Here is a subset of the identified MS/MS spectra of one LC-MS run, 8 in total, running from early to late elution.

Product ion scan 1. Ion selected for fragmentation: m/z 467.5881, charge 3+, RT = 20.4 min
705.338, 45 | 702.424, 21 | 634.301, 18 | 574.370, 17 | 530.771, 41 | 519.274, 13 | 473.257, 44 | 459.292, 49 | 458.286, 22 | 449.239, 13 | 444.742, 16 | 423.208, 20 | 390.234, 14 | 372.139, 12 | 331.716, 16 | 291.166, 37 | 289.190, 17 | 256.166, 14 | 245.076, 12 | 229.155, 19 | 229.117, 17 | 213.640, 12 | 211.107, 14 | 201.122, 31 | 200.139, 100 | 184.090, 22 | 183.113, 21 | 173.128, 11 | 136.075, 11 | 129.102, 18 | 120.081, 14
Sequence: NLLDGGEQTLRGK, probability 0.90
PTMs: none
Mass error: +0.4 ppm
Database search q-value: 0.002
Measured neutral mass: 1399.742 Da
Ion assignments:
- 129.102: y1-H2O
- 200.139: a2
- 211.107: b2-NH3
- 444.742: y8^2
- 473.257: y9^2
- 530.771: y10^2
- 574.370: y5
- 702.424: y6

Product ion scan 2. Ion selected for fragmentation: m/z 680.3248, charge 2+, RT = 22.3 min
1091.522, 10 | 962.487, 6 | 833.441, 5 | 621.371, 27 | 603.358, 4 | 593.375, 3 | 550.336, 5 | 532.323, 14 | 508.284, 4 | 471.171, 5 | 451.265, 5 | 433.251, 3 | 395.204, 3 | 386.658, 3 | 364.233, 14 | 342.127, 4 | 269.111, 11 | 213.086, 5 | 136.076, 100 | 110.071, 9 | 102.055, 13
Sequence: LLHSVAPDEEYS, probability 0.99
PTMs: none
Mass error: -0.3 ppm
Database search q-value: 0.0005
Measured neutral mass: 1358.635 Da
Ion assignments:
- 102.055: imm(E)
- 110.071: imm(H)
- 136.076: imm(Y)
- 213.086: internal PD
- 269.111: y2
- 342.127: internal PDE
- 364.233: b3
- 395.204: internal HSVA
- 433.251: b4-H2O
- 451.265: b4
- 471.171: internal PDEE
- 532.323: b5-H2O
- 550.336: b5
- 593.375: a6
- 603.358: b6-H2O
- 621.371: b6
- 833.441: b8
- 962.487: b9
- 1091.522: b10

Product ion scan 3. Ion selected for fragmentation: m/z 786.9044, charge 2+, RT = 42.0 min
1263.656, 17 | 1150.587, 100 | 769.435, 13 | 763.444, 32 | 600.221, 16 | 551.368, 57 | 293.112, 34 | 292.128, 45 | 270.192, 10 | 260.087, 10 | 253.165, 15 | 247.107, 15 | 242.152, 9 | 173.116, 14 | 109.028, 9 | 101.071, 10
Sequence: LRPLAPDQSGDIQY, probability 0.90
PTMs: none
Mass error: -0.1 ppm
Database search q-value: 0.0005
Measured neutral mass: 1571.794 Da
Ion assignments:
- 101.071: imm(Q)
- 242.152: internal IQ
- 253.165: b2-NH3
- 260.087: internal SGD
- 270.192: b2
- 292.128: y2-H2O
- 293.112: y2-NH3
- 551.368: b5
- 600.221: internal PDQSGD
- 763.444: b7
- 1150.587: b11
- 1263.656: b12

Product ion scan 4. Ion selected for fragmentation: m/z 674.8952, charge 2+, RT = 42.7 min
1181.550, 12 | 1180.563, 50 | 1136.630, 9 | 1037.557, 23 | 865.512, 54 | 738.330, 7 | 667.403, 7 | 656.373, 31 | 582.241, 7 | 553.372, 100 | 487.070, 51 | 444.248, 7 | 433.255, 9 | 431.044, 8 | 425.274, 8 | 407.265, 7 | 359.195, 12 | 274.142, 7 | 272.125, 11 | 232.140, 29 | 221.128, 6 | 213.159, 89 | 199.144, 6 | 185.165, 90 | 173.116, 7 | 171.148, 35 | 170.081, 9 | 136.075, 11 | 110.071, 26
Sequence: VLVGDPTNPPVLK, probability 0.90
PTMs: none
Mass error: -0.3 ppm
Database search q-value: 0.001
Measured neutral mass: 1347.776 Da
Ion assignments:
- 185.165: a2
- 213.159: b2
- 272.125: internal VGD
- 407.265: internal PPVL
- 433.255: y8^2
- 553.372: y5
- 667.403: y6
- 865.512: y8
- 1037.557: y10
- 1136.630: y11

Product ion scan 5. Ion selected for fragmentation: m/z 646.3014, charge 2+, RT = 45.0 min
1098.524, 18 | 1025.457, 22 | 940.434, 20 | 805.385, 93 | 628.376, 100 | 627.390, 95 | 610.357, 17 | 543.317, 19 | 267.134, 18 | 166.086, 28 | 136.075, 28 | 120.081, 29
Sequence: LDRFGSEYGTF, probability 0.85
PTMs: none
Mass error: +0.1 ppm
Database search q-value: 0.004
Measured neutral mass: 1290.588 Da
Ion assignments:
- 120.081: imm(F)
- 136.075: imm(Y)
- 166.086: y1
- 267.134: y2
- 805.385: b7
- 1025.457: b9

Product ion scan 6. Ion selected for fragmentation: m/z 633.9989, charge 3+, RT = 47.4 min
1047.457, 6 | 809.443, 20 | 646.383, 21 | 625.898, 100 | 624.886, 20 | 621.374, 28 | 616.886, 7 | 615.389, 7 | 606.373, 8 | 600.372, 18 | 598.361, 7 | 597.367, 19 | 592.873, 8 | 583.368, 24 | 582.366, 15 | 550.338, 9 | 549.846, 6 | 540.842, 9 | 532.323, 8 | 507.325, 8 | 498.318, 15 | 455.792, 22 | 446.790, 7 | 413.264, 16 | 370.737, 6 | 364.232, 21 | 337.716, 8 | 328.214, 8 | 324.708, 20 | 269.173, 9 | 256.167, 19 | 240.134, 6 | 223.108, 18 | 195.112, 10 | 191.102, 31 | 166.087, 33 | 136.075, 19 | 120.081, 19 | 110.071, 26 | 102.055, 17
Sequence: LLHSVAPDEEYSRVITA, probability 0.90
PTMs: none
Mass error: +0.6 ppm
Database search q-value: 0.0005
Measured neutral mass: 1898.975 Da
Ion assignments:
- 102.055: imm(E)
- 110.071: imm(H)
- 136.075: imm(Y)
- 191.102: y2
- 364.232: b3
- 532.323: b5-H2O
- 550.338: b5
- 621.374: b6
- 646.383: y6
- 809.443: y7

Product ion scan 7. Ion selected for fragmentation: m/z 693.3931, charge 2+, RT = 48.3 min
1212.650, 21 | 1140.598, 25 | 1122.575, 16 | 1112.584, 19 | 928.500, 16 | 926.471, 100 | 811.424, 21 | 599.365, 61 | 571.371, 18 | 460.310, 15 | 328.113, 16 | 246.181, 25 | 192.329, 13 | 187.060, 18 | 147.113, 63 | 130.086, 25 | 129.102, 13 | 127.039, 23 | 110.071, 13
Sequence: VRFPVPDDITVK, probability 0.90
PTMs: none
Mass error: +0.1 ppm
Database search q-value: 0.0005
Measured neutral mass: 1384.772 Da
Ion assignments:
- 129.102: y1-H2O
- 130.086: y1-NH3
- 147.113: y1
- 246.181: y2
- 328.113: internal PDD
- 460.310: y4
- 571.371: a5
- 599.365: b5
- 926.471: b8
- 1112.584: y10-H2O
- 1140.598: b10

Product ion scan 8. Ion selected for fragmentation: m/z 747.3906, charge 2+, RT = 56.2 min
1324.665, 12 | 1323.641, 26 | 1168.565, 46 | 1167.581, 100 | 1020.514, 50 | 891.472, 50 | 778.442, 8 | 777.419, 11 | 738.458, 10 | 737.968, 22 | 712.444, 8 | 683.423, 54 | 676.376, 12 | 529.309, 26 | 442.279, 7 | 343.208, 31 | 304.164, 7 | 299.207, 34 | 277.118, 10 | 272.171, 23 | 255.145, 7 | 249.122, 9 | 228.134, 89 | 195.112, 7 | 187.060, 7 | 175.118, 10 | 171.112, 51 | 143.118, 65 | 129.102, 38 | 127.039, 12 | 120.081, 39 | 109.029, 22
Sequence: AVGVFENTFSVAPR, probability 0.99
PTMs: none
Mass error: -0.5 ppm
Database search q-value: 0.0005
Measured neutral mass: 1492.767 Da
Ion assignments:
- 120.081: imm(F)
- 143.118: a2
- 171.112: b2
- 175.118: y1
- 228.134: b3
- 249.122: internal TF
- 255.145: y2-NH3
- 272.171: y2
- 277.118: internal FE
- 304.164: internal GVF
- 343.208: y3
- 442.279: y4
- 529.309: y5
- 676.376: y6
- 777.419: y7
- 891.472: y8
- 1020.514: y9
- 1167.581: y10

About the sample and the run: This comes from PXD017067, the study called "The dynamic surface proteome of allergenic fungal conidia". The protease used was trypsin. The instrument used was Q Exactive.